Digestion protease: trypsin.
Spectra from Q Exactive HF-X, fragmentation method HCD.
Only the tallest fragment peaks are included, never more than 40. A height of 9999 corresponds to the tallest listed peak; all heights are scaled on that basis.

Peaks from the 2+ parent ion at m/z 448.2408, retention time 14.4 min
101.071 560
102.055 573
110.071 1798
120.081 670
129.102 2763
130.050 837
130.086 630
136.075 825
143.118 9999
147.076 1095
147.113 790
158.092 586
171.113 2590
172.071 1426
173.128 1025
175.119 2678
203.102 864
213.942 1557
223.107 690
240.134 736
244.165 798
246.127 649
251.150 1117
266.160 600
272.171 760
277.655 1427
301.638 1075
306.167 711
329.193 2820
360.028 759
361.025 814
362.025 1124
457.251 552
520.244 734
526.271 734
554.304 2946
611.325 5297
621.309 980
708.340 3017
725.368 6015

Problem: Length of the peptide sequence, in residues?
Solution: The peptide has 9 residues.

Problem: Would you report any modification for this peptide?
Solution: No, there is none to report.

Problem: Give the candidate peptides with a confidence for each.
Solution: {"GLNGPQGPR": "99%"}

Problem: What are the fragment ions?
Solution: 101.071 -> Imm-Q, 143.118 -> a2, 158.092 -> y1-NH3, 171.113 -> b2, 172.071 -> int(NG), 175.119 -> y1, 272.171 -> y2, 277.655 -> y5++, 306.167 -> y6++, 329.193 -> y3, 457.251 -> y4, 554.304 -> y5, 611.325 -> y6, 708.340 -> y7-NH3, 725.368 -> y7

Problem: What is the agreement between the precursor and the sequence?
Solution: Calculation gives m/z 448.2409, hence an error of -0.1 ppm.

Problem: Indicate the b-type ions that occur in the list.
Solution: b2.